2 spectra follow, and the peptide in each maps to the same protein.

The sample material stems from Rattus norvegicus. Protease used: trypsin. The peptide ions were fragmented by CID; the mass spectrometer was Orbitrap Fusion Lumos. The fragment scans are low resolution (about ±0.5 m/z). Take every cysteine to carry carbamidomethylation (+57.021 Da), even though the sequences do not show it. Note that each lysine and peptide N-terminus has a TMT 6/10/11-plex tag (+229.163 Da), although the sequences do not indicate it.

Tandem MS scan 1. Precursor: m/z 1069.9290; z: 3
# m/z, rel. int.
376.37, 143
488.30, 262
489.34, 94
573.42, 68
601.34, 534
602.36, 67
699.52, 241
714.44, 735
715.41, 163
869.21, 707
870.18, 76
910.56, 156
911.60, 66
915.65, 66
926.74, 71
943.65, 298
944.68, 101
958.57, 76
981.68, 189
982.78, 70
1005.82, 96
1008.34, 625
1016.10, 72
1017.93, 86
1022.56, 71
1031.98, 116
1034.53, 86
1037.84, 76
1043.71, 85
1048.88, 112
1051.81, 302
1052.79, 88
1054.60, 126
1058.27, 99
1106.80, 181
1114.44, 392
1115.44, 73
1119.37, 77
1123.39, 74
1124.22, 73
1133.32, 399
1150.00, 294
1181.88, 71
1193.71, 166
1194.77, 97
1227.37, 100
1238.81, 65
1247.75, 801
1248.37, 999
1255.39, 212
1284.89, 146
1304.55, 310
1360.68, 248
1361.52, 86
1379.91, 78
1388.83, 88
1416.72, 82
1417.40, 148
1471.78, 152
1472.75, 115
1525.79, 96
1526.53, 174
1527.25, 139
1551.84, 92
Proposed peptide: EEIIPVAPDYDKSGEYPFPLIK (99%)
Annotation: 376.37 (y_1); 488.30 (b_2); 489.34 (y_2); 573.42 (a_3); 601.34 (b_3); 699.52 (y_4); 714.44 (b_4); 715.41 (b_4 M+1); 869.21 (y_11^2); 910.56 (b_6); 911.60 (b_6 M+1); 943.65 (y_6); 944.68 (y_6 M+1); 958.57 (b_13^2); 981.68 (b_7); 982.78 (b_7 M+1); 1008.34 (y_13^2); 1051.81 (b_15^2); 1106.80 (y_7); 1114.44 (y_15^2); 1133.32 (b_16^2); 1150.00 (y_16^2); 1181.88 (b_17^2); 1193.71 (b_9); 1194.77 (b_9 M+1); 1238.81 (y_18-H2O^2); 1247.75 (y_18^2); 1255.39 (b_18^2); 1304.55 (y_19^2); 1360.68 (y_20^2 or b_20^2); 1379.91 (y_10); 1471.78 (b_11); 1472.75 (b_11 M+1)

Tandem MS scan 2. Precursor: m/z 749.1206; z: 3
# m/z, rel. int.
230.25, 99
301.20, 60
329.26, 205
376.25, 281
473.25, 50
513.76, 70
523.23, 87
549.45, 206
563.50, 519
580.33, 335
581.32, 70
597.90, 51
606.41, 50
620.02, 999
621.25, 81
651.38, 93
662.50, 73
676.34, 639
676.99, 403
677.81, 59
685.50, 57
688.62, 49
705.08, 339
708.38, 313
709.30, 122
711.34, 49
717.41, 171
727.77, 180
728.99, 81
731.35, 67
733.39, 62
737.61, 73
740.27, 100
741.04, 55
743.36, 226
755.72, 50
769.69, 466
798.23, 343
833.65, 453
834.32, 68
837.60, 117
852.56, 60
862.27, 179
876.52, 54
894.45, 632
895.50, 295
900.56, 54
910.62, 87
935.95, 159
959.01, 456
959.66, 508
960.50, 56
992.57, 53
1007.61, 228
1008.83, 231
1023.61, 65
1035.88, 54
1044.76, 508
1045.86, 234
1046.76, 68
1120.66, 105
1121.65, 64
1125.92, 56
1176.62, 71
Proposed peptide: VPKENVLIGEGAGFK (99%)
Annotation: 301.20 (a_1); 329.26 (b_1); 376.25 (y_1); 513.76 (b_5^2); 523.23 (y_2); 563.50 (b_6^2); 580.33 (y_3); 581.32 (y_3 M+1); 620.02 (b_7^2); 651.38 (y_4); 676.34 (b_8^2); 705.08 (b_9^2); 708.38 (y_5); 709.30 (y_5 M+1); 743.36 (prec-H2O^3); 769.69 (b_10^2); 798.23 (b_11^2); 833.65 (b_12^2); 837.60 (y_6); 862.27 (b_13^2); 876.52 (y_7-H2O); 894.45 (y_7); 910.62 (y_13^2); 935.95 (b_14^2); 959.01 (y_14^2); 1007.61 (y_8); 1120.66 (y_9); 1121.65 (y_9 M+1)

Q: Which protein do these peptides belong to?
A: Medium-chain specific acyl-CoA dehydrogenase, mitochondrial (Acadm, P08503).

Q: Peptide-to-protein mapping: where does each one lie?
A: EEIIPVAPDYDKSGEYPFPLIK (58-79), VPKENVLIGEGAGFK (257-271).

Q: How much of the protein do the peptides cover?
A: Coverage 9% (37/421 residues).